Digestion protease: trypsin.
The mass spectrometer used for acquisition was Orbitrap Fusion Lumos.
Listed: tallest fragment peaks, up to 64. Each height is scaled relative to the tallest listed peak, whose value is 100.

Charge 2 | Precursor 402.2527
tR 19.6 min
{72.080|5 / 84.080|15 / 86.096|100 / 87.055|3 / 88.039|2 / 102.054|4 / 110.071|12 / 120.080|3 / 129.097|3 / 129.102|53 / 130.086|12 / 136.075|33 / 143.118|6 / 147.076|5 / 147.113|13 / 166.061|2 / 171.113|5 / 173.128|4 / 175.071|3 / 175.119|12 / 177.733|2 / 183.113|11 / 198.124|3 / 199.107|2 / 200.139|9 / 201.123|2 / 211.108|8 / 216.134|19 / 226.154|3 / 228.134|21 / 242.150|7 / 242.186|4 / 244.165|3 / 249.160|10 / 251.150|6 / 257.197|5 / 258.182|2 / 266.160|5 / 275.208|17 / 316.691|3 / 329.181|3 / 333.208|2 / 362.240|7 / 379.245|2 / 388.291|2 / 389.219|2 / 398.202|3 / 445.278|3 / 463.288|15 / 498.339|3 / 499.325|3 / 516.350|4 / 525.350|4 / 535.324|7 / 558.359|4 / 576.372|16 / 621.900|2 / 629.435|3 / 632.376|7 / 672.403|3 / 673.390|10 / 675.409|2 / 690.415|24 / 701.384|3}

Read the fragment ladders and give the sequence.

The precursor, m/z 402.2527 with charge state 2+, has neutral mass 802.491 Da.

From the C-terminus, the y series, with water plus one proton (19.018) as its origin:
y1 147.113: +128.095 = K
y2 275.208: +128.095 = K
y3 362.240: +87.032 = S
y4 463.288: +101.048 = T
y5 576.372: +113.084 = L/I
y6 690.415: +114.043 = N
From: last y ion; to: whole peptide (MH+); difference: 113.08 = L/I

Answer: the peptide is INLTSKK, with calculated mass 802.491 Da. Telling L from I takes more than these masses.

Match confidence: secure, 99%
Ions assigned: imm. K-NH3 84.080; imm. L/I 86.096; imm. N 87.055; y1-H2O 129.102; y1-NH3 130.086; y1 147.113; internal SK-H2O 198.124; a2 200.139; b2-NH3 211.108; internal SK 216.134; b2 228.134; y2-H2O 257.197; y2-NH3 258.182; y2 275.208; internal NLT 329.181; y3 362.240; y4-H2O 445.278; y4 463.288; y5-H2O 558.359; y5 576.372; y6-H2O 672.403; y6-NH3 673.390; y6 690.415